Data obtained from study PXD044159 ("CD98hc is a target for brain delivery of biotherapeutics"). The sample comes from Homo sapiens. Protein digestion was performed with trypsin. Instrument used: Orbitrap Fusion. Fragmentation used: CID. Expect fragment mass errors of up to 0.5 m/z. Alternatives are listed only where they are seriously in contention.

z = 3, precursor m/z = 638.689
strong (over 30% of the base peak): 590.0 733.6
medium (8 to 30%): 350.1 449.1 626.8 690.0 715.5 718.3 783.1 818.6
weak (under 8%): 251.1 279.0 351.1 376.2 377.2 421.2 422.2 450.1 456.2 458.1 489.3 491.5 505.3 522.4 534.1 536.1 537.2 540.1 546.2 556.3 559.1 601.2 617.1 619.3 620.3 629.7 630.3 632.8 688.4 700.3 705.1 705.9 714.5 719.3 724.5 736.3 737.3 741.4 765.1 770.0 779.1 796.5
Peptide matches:
- DYAVSTVPVADGLHLK(tmt): almost certain, 99%
Mods: a TMT 6/10/11-plex tag on K16; Elemental formula: C84[13C]4H141N20[15N]O26; Explained intensity: 79%; Cleavages seen: 6 of 15; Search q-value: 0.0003; Observed mass: 1913.045 Da
Peaks accounted for:
m/z 376.2: y1
m/z 590.0: y9^2
m/z 690.0: y11^2
m/z 733.6: y12^2
m/z 783.1: y13^2
m/z 818.6: y14^2
m/z 279.0: b2
m/z 350.1: b3
m/z 449.1: b4
m/z 536.1: b5
m/z 736.3: b7
m/z 770.0: b15^2
m/z 724.5: y12-18^2
m/z 619.3: b6-18
m/z 718.3: b7-18
m/z 251.1: a2
m/z 351.1: b3+i
m/z 377.2: y1+i
m/z 450.1: b4+i
m/z 537.2: b5+i
m/z 620.3: b6-18+i
m/z 719.3: b7-18+i
m/z 737.3: b7+i